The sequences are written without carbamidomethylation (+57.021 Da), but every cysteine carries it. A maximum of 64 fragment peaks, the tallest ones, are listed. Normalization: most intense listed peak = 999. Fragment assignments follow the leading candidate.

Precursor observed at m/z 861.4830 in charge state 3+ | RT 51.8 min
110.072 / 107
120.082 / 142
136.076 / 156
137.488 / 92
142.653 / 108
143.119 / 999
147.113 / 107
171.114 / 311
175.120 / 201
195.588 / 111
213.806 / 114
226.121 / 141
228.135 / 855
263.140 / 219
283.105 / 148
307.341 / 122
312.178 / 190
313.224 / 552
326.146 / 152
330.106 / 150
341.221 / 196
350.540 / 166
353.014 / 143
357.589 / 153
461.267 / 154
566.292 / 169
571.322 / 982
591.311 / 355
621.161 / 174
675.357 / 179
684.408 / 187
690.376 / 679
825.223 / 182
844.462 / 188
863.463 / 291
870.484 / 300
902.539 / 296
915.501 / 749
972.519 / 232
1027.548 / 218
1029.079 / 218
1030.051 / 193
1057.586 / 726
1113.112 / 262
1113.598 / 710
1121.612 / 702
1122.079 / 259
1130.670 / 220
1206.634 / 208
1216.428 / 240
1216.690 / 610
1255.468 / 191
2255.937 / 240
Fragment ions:
ion	m/z
y1 +K	147.113
y6	591.311
y7 +V	690.376
y9 +LV	902.539
y13	1216.690
y19^2	915.501
y21^2 +NL	1029.079
y22^2 +G	1057.586
y23^2 +Q	1121.612
y25^2 +GI	1206.634
b2 +AV	171.114
b3 +G	228.135
b4 +I	341.221
y18-NH3^2	863.463
y23-NH3^2	1113.112
a2	143.119
a4	313.224
Proposed peptide: AVGIQGNLSGDLLQSGGLLVVSKGGDK
Posterior probability: 90%
Modified residues: none
Chemical formula: C111H192N32O38
Mass error: +7.6 ppm
Protein: Prostamide/prostaglandin F synthase (PRXL2B, Q8TBF2)
Residues: 131-157
Precursor neutral mass: 2581.427 Da

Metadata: The biological source of the sample is Homo sapiens. The digest was prepared with trypsin. How were the ions fragmented? By HCD.